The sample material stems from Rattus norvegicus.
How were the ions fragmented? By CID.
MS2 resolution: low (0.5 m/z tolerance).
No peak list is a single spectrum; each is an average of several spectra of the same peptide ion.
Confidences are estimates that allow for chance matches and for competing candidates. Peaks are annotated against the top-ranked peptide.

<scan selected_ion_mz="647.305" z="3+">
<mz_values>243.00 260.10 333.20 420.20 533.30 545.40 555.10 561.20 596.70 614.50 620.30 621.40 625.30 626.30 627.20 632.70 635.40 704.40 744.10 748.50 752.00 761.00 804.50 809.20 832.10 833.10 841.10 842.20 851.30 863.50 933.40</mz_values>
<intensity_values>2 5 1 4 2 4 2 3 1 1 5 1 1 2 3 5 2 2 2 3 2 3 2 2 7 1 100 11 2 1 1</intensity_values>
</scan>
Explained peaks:
- 420.20: y4
- 533.30: y5
- 620.30: y6
- 748.50: y8
- 545.40: y11(2+)
- 841.10: y16(2+)
- 561.20: y16(3+)
- 260.10: b2
- 761.00: b14(2+)
- 832.10: y16-H2O(2+)
- 621.40: y6 iso1
Best match: VC[Carbamidomethyl]PPHM[Oxidation]LPEDGASLSSAR (high)
Explained intensity: 75%
Cleavages seen: 6 of 17
Order not fixed by the main ion series: V1-C2, P3-L7, P8-D10, G11-A12, S15-R18